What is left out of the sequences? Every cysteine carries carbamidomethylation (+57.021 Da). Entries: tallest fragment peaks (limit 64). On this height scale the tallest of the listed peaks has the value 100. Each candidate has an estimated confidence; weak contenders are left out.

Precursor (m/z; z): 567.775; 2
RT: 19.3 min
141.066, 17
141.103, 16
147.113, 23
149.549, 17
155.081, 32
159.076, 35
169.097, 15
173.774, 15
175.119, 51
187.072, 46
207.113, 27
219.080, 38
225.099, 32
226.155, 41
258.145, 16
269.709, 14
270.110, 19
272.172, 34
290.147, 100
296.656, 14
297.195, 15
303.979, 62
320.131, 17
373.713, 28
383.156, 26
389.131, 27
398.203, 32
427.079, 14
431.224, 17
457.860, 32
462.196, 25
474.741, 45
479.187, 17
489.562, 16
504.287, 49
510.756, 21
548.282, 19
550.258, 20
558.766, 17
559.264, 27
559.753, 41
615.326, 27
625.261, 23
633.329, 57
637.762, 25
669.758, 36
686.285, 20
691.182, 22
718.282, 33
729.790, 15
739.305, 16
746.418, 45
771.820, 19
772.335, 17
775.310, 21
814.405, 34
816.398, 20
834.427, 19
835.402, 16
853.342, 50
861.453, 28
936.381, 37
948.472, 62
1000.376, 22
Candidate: GESDLENSRK
Confidence: 99%
PTMs: none
Chemical formula: C44H75N15O20
Bonds covered: 6 of 9
Protein: Talin 1 (TLN1, A0AAA9RW41)
Species: Bos taurus
Termini: one end was not made by the enzyme
Order taken from the database: G1-E2, N7-R9
Marked peaks: 147.113 = y1, 159.076 = a2, 187.072 = b2, 373.713 = y6++, 389.131 = b4, 431.224 = y7++, 474.741 = y8++, 504.287 = y4, 558.766 = parent-H2O++, 559.264 = parent-NH3++, 615.326 = y5-H2O, 633.329 = y5, 746.418 = y6, 861.453 = y7, 948.472 = y8

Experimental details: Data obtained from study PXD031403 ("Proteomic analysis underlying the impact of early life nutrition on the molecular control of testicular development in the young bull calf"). Origin (species): Bos taurus. For digestion, trypsin was used. Mass spectrometer: Q Exactive. Fragmentation method: HCD.